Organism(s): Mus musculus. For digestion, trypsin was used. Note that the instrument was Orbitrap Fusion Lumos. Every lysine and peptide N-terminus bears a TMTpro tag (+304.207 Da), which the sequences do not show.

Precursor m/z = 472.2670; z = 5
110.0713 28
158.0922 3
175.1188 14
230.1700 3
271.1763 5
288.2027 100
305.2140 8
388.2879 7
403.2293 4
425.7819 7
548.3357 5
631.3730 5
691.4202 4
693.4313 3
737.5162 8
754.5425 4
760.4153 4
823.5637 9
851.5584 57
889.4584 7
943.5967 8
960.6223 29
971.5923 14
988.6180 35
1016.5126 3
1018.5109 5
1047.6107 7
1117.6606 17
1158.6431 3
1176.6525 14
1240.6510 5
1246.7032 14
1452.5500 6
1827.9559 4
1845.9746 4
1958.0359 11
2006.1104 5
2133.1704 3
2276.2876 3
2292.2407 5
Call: KNHEEEM[Oxidation]KDLR [secure, 99%]
Modified residues: oxidation on M7
Calculated monoisotopic mass: 2356.2991 Da
Share of listed intensity explained: 79%
Cleavages seen: 8 of 10
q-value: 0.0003
Protein match: Keratin, type I cytoskeletal 10 (KRT10, P13645)
Protein positions: 285-295
Organism: Homo sapiens
Neutral mass: 2356.299 Da
Marked peaks: 110.0713 = immonium H; 158.0922 = y1-NH3; 175.1188 = y1; 271.1763 = y2-NH3; 288.2027 = y2; 305.2140 = cleaved tag; 403.2293 = y3; 548.3357 = internal KD; 737.5162 = b1; 823.5637 = a2; 851.5584 = b2; 960.6223 = a3; 971.5923 = b3-NH3; 988.6180 = b3; 1047.6107 = y6-CH4SO; 1117.6606 = b4; 1176.6525 = y7-CH4SO; 1240.6510 = y7; 1246.7032 = b5; 2006.1104 = b9-CH4SO